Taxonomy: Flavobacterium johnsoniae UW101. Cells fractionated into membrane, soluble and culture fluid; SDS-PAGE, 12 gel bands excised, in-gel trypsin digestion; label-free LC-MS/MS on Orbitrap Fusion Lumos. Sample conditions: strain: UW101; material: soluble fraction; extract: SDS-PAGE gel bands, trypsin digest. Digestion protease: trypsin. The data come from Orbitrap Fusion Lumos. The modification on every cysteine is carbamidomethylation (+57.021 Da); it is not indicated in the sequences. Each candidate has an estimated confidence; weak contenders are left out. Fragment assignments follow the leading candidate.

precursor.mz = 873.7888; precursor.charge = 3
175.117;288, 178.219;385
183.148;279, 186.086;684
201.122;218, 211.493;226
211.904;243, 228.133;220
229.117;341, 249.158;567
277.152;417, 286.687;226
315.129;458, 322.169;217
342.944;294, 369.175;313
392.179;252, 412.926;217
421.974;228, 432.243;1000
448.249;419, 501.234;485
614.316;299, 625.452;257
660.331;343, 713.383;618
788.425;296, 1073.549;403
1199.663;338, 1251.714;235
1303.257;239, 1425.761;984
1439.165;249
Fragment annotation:
  175.117 y1 +R
  448.249 y4 +SSV
  660.331 y6 +PD
  788.425 y7 +K
  1199.663 y11
  1425.761 y13 +PE
  713.383 y13(2+)
  186.086 b2 +GQ
  315.129 b3 +E
  392.179 int(DIY)
Match: GQEVDIYLYLPEGQLLKPDSSVR (strong, 90%)
PTMs: none; Molecular formula: C118H187N29O38; Share of listed intensity explained: 38%; Backbone bonds with an ion: 8 of 22; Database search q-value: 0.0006; Stretches of unproven order: G1-Q2, V4-L10, P11-E12, G13-L16, P18-D19, S20-V22